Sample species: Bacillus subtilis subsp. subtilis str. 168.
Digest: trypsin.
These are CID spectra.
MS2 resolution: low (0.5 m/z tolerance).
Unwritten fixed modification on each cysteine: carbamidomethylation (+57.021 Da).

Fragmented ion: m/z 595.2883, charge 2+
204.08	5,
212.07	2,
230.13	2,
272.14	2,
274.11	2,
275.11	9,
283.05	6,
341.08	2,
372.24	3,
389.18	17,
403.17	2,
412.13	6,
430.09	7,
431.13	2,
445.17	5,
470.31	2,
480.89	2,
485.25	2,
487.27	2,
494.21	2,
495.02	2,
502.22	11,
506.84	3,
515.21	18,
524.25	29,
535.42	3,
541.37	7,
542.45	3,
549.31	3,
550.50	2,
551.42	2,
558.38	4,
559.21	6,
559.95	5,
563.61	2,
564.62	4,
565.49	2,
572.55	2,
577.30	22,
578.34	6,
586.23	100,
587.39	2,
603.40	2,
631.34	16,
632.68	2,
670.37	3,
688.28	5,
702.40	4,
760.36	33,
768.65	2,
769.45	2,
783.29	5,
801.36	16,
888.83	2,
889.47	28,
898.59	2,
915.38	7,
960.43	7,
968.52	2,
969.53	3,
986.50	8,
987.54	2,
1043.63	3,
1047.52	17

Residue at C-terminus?
Lysine (K)

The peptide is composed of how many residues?
Residue count: 12.

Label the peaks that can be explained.
204.08 -> y2, 275.11 -> y3, 389.18 -> y4, 502.22 -> y5, 631.34 -> y6, 760.36 -> y7, 889.47 -> y8, 445.17 -> y8^2, 960.43 -> y9, 480.89 -> y9^2, 1047.52 -> y10, 524.25 -> y10^2, 230.13 -> b3, 430.09 -> b5, 559.21 -> b6, 688.28 -> b7, 801.36 -> b8, 915.38 -> b9, 986.50 -> b10, 485.25 -> y5-NH3, 515.21 -> y10-H2O^2, 212.07 -> b3-H2O, 283.05 -> b4-H2O, 412.13 -> b5-H2O, 670.37 -> b7-H2O, 783.29 -> b8-H2O, 968.52 -> b10-H2O, 586.23 -> precursor-H2O^2, 431.13 -> b5 13C, 987.54 -> b10 13C

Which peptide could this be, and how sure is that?
1. AASAEEELNAGK | very strong

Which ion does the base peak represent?
For m/z 586.23, the assignment is precursor-H2O^2: the whole peptide after loss of water.